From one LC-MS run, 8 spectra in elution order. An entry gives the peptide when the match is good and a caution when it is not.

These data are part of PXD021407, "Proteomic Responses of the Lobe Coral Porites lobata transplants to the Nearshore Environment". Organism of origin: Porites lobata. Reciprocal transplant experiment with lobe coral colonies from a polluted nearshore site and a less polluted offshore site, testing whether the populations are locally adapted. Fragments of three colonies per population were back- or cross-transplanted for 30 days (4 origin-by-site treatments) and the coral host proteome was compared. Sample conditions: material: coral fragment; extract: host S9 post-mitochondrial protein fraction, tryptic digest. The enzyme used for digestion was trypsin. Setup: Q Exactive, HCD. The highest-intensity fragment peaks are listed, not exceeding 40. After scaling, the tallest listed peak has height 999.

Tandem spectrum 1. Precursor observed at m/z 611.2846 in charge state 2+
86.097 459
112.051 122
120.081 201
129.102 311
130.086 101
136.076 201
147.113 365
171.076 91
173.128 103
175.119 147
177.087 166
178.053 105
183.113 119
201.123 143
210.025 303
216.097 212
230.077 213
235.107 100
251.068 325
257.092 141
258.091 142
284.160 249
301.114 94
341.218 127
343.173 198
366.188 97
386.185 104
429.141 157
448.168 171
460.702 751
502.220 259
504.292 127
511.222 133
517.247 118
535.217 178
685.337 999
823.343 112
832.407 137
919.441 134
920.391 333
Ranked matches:
* GGDASFPAGGGGGGR selected as M+2 0.80
Annotation:
86.097 459 ?
112.051 122 ?
120.081 201 imm F
129.102 311 ?
130.086 101 ?
136.076 201 ?
147.113 365 ?
171.076 91 ?
173.128 103 ?
175.119 147 y1
177.087 166 ?
178.053 105 ?
183.113 119 ?
201.123 143 ?
210.025 303 ?
216.097 212 ?
230.077 213 b3
235.107 100 ?
251.068 325 ?
257.092 141 ?
258.091 142 ?
284.160 249 ?
301.114 94 b4
341.218 127 ?
343.173 198 y9++
366.188 97 ?
386.185 104 ?
429.141 157 ?
448.168 171 ?
460.702 751 ?
502.220 259 ?
504.292 127 ?
511.222 133 ?
517.247 118 y7
535.217 178 b6
685.337 999 y9
823.343 112 ?
832.407 137 y10
919.441 134 y11
920.391 333 ?

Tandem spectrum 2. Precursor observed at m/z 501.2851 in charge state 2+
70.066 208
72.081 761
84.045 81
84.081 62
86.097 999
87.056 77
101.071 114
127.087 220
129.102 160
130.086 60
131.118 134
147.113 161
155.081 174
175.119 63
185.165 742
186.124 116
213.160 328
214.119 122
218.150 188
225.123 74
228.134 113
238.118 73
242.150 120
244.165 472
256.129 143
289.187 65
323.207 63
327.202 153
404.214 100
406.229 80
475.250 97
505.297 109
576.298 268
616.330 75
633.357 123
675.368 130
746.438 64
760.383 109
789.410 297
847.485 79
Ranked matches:
* VLNVTAQEK 0.99
PTMs: none; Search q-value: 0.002
Annotation:
70.066 208 ?
72.081 761 imm V
84.045 81 imm E-H2O
84.081 62 imm K-NH3
86.097 999 imm L/I
87.056 77 imm N
101.071 114 imm Q
127.087 220 ?
129.102 160 y1-H2O
130.086 60 y1-NH3
131.118 134 ?
147.113 161 y1
155.081 174 ?
175.119 63 ?
185.165 742 a2
186.124 116 internal NV-CO
213.160 328 b2
214.119 122 internal NV
218.150 188 ?
225.123 74 ?
228.134 113 internal LN
238.118 73 ?
242.150 120 ?
244.165 472 ?
256.129 143 ?
289.187 65 ?
323.207 63 ?
327.202 153 b3
404.214 100 y3
406.229 80 ?
475.250 97 y4
505.297 109 ?
576.298 268 y5
616.330 75 ?
633.357 123 ?
675.368 130 y6
746.438 64 ?
760.383 109 ?
789.410 297 y7
847.485 79 ?

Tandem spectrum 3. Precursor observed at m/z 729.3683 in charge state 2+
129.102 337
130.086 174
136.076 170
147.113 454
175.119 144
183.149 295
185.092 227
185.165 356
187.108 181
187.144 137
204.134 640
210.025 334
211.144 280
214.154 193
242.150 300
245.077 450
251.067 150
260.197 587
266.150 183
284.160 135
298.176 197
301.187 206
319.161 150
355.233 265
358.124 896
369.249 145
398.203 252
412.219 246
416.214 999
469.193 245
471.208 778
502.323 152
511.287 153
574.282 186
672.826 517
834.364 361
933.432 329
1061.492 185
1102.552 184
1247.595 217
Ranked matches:
* LPSVQVMEGTPN[+0.9840]GK 0.99
PTMs: deamidation on N12; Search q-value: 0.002
Annotation:
129.102 337 y1-H2O
130.086 174 y1-NH3
136.076 170 ?
147.113 454 y1
175.119 144 ?
183.149 295 a2
185.092 227 internal PS
185.165 356 ?
187.108 181 y2-NH3
187.144 137 ?
204.134 640 y2
210.025 334 ?
211.144 280 b2
214.154 193 ?
242.150 300 ?
245.077 450 ?
251.067 150 ?
260.197 587 ?
266.150 183 internal PSV-H2O
284.160 135 internal PSV
298.176 197 b3
301.187 206 ?
319.161 150 y3
355.233 265 ?
358.124 896 ?
369.249 145 ?
398.203 252 y4-H2O
412.219 246 internal PSVQ
416.214 999 y4
469.193 245 ?
471.208 778 ?
502.323 152 ?
511.287 153 internal PSVQV
574.282 186 y6
672.826 517 y13++
834.364 361 y8
933.432 329 y9
1061.492 185 y10
1102.552 184 ?
1247.595 217 y12

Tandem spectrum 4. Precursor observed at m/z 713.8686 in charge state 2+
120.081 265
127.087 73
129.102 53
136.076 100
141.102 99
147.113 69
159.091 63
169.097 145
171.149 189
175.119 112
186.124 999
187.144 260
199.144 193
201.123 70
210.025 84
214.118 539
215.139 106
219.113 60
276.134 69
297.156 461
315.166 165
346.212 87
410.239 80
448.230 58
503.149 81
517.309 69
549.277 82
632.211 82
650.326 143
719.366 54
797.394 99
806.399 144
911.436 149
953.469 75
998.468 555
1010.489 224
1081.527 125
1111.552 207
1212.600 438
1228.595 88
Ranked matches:
* NVTISNFTTSWR selected as M+1 0.90
PTMs: none; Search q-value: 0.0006
Annotation:
120.081 265 imm F
127.087 73 ?
129.102 53 ?
136.076 100 ?
141.102 99 ?
147.113 69 ?
159.091 63 imm W
169.097 145 ?
171.149 189 ?
175.119 112 y1
186.124 999 a2
187.144 260 internal TI-CO
199.144 193 ?
201.123 70 internal VT
210.025 84 ?
214.118 539 b2
215.139 106 internal TI
219.113 60 ?
276.134 69 ?
297.156 461 b3-H2O
315.166 165 b3
346.212 87 ?
410.239 80 b4-H2O
448.230 58 y3
503.149 81 ?
517.309 69 ?
549.277 82 y4
632.211 82 ?
650.326 143 y5
719.366 54 ?
797.394 99 y6
806.399 144 ?
911.436 149 y7
953.469 75 ?
998.468 555 y8
1010.489 224 ?
1081.527 125 ?
1111.552 207 y9
1212.600 438 y10
1228.595 88 ?

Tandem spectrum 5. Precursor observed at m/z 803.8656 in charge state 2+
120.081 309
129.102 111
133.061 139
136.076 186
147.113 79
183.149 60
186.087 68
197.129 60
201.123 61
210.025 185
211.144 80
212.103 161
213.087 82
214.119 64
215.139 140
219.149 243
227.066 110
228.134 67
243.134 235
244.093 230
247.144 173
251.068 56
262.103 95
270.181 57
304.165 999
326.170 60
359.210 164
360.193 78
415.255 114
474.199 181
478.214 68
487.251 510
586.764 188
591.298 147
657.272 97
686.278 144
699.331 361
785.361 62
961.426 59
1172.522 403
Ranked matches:
* VFGMPNFDPDPNEK 0.99
PTMs: none; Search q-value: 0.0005
Annotation:
120.081 309 imm F
129.102 111 y1-H2O
133.061 139 ?
136.076 186 ?
147.113 79 y1
183.149 60 ?
186.087 68 ?
197.129 60 ?
201.123 61 ?
210.025 185 ?
211.144 80 ?
212.103 161 internal PN
213.087 82 internal DP
214.119 64 ?
215.139 140 ?
219.149 243 a2
227.066 110 ?
228.134 67 ?
243.134 235 ?
244.093 230 internal NE
247.144 173 b2
251.068 56 ?
262.103 95 ?
270.181 57 ?
304.165 999 b3
326.170 60 ?
359.210 164 ?
360.193 78 ?
415.255 114 ?
474.199 181 internal PNFD
478.214 68 ?
487.251 510 y4
586.764 188 y10++
591.298 147 ?
657.272 97 ?
686.278 144 internal PNFDPD
699.331 361 y6
785.361 62 ?
961.426 59 y8
1172.522 403 y10

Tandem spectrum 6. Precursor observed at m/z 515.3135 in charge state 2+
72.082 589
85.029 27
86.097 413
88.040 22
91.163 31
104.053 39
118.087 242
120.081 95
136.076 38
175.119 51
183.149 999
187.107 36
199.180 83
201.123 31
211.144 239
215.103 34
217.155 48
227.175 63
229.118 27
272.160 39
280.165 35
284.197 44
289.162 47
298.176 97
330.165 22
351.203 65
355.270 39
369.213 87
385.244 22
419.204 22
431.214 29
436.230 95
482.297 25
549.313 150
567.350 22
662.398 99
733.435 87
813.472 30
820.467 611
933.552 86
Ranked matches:
* ILGVTTLDVV 0.55
* IIGVTTLDVV 0.05
Mass alone cannot separate the I and L versions.
Annotation (best match):
72.082 589 imm V
85.029 27 ?
86.097 413 imm L/I
88.040 22 imm D
91.163 31 ?
104.053 39 ?
118.087 242 y1
120.081 95 ?
136.076 38 ?
175.119 51 ?
183.149 999 ?
187.107 36 ?
199.180 83 a2
201.123 31 ?
211.144 239 ?
215.103 34 ?
217.155 48 y2
227.175 63 b2
229.118 27 ?
272.160 39 ?
280.165 35 ?
284.197 44 b3
289.162 47 ?
298.176 97 ?
330.165 22 internal TLD
351.203 65 ?
355.270 39 ?
369.213 87 ?
385.244 22 ?
419.204 22 ?
431.214 29 internal TTLD
436.230 95 ?
482.297 25 ?
549.313 150 ?
567.350 22 b6-H2O
662.398 99 ?
733.435 87 ?
813.472 30 b8
820.467 611 ?
933.552 86 ?

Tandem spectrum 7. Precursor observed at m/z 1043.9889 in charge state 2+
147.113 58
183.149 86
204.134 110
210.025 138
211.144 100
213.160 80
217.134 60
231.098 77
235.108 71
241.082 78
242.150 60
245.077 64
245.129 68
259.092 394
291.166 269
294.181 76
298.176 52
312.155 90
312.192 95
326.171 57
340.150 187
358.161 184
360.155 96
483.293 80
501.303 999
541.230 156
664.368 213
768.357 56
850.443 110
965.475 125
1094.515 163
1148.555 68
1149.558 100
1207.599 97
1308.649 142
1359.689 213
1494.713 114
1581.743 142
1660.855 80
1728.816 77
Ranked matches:
* EEVFSGETLEDWYPLSGK selected as M+1 0.99
PTMs: none; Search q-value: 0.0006
Annotation:
147.113 58 y1
183.149 86 internal PL-CO
204.134 110 y2
210.025 138 ?
211.144 100 internal PL
213.160 80 ?
217.134 60 ?
231.098 77 a2
235.108 71 internal FS
241.082 78 b2-H2O
242.150 60 ?
245.077 64 internal ED
245.129 68 ?
259.092 394 b2
291.166 269 y3
294.181 76 ?
298.176 52 internal PLS
312.155 90 ?
312.192 95 ?
326.171 57 ?
340.150 187 b3-H2O
358.161 184 b3
360.155 96 ?
483.293 80 y5-H2O
501.303 999 y5
541.230 156 ?
664.368 213 y6
768.357 56 ?
850.443 110 y7
965.475 125 y8
1094.515 163 y9
1148.555 68 ?
1149.558 100 ?
1207.599 97 y10
1308.649 142 y11
1359.689 213 ?
1494.713 114 y13
1581.743 142 y14
1660.855 80 ?
1728.816 77 y15

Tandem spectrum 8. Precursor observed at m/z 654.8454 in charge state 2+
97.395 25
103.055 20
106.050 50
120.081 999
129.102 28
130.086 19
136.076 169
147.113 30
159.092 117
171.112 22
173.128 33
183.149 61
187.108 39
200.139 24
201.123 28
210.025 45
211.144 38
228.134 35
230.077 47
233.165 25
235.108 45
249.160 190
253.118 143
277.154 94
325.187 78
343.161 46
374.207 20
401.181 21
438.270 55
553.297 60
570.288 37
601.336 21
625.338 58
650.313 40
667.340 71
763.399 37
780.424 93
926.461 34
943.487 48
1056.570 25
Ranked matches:
* IYPINLDNLFS 0.99
PTMs: none; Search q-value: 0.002
Annotation:
97.395 25 ?
103.055 20 ?
106.050 50 y1
120.081 999 imm F
129.102 28 ?
130.086 19 ?
136.076 169 imm Y
147.113 30 ?
159.092 117 ?
171.112 22 ?
173.128 33 ?
183.149 61 internal PI-CO
187.108 39 ?
200.139 24 internal IN-CO
201.123 28 ?
210.025 45 ?
211.144 38 internal PI
228.134 35 internal IN
230.077 47 internal DN
233.165 25 ?
235.108 45 y2-H2O
249.160 190 a2
253.118 143 y2
277.154 94 b2
325.187 78 internal PIN
343.161 46 internal NLD
374.207 20 b3
401.181 21 ?
438.270 55 internal PINL
553.297 60 internal PINLD
570.288 37 ?
601.336 21 b5
625.338 58 ?
650.313 40 ?
667.340 71 internal PINLDN
763.399 37 ?
780.424 93 ?
926.461 34 b8-NH3
943.487 48 b8
1056.570 25 b9